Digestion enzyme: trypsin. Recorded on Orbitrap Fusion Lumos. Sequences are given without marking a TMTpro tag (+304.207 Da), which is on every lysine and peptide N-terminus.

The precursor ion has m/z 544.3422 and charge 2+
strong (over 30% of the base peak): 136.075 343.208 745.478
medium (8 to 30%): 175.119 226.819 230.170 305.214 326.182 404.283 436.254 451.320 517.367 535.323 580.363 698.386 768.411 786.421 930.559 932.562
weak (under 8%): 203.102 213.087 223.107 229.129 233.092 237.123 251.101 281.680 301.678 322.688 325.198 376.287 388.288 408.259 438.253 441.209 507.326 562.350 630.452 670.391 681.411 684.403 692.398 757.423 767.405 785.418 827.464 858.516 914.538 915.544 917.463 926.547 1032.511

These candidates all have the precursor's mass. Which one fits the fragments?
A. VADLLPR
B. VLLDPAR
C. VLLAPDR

B, peptide VLLDPAR. Ion types: b and y; matched: 3 for A, 7 for B and 5 for C.

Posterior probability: 0.85
Competing matches: VILDPAR 0.05
What each peak is, taking the likeliest candidate: 175.119 y1 | 229.129 y2-NH3 | 305.214 whole tag | 325.198 y3-H2O | 326.182 y3-NH3 | 343.208 y3 | 376.287 a1 | 404.283 b1 | 441.209 y4-NH3 | 517.367 b2 | 630.452 b3 | 684.403 y6 | 745.478 b4